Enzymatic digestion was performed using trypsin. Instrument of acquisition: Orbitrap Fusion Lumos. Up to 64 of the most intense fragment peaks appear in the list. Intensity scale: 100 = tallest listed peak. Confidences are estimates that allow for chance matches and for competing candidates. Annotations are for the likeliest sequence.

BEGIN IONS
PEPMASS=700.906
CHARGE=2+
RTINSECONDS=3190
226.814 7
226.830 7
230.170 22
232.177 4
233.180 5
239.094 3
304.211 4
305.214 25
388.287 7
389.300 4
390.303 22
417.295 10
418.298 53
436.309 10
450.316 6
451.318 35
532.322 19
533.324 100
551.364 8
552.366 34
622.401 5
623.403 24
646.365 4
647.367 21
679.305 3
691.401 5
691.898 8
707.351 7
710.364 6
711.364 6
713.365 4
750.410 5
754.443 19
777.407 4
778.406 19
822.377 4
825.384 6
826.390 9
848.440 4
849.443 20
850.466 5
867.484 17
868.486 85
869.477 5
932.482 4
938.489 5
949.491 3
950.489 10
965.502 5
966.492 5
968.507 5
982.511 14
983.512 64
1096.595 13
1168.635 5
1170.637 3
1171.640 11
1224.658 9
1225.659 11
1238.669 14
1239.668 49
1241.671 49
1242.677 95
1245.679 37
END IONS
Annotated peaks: 533.324 b_2, 868.486 y_5, 983.512 y_6, 418.298 b_1, 451.318 y_1, 552.366 y_2, 305.214 cleaved tag, 623.403 y_3, 390.303 a_1, 647.367 b_3, 849.443 b_5, 754.443 y_4, 778.406 b_4, 950.489 b_6, 691.898 parent-18^2, 750.410 a_4, 965.502 y_6-18, 966.492 y_6-17, 932.482 b_6-18
Possible identities:
#1 (tmtpro)-LDNMATK(tmtpro): 0.99
PTMs: a TMTpro tag on the N-terminus and a TMTpro tag on K7; Molecular formula: C48[13C]14H107N11[15N]4O18S; Calculated monoisotopic mass: 1399.7990 Da; Cleavages seen: 6 of 6; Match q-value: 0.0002